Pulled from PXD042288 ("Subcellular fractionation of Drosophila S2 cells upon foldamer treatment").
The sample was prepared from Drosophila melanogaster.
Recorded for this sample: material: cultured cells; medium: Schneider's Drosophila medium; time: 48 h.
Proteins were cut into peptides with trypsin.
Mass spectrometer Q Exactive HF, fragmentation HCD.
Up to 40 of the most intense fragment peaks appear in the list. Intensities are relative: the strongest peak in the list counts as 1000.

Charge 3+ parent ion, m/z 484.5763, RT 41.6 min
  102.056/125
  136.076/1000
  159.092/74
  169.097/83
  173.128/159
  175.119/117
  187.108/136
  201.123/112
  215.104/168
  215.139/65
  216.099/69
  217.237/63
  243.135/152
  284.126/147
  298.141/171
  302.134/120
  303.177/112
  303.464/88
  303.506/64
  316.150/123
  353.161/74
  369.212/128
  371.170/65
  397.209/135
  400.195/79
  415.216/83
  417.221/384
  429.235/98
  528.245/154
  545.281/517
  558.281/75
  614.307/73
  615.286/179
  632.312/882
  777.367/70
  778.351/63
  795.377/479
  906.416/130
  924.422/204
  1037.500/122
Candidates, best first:
1) VDSILEYSQNQR: 99%
Modifications: none | Error: +1.3 ppm | Matched intensity: 89% | Backbone bonds with an ion: 10 of 11 | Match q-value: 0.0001 | Protein's organism: Drosophila melanogaster | Stretches of unproven order: V1-D2
Annotated peaks: imm(Y) (136.076); y5 (632.312); y4 (545.281); y6 (795.377); y3 (417.221); y7 (924.422); y5-NH3 (615.286); int. DSI-H2O (298.141); b2 (215.104); int. SI-CO (173.128); int. LE (243.135); b3-H2O (284.126); a2 (187.108); b4-H2O (397.209); y7-H2O (906.416); imm(E) (102.056); int. DSI (316.150); y8 (1037.500); b3 (302.134); y1 (175.119); y2 (303.177); int. SI (201.123); int. DSIL (429.235); b4 (415.216); y3-NH3 (400.195); y5-H2O (614.307); y6-H2O (777.367); int. SQ (216.099); int. LE-CO (215.139); int. QNQ (371.170); y6-NH3 (778.351)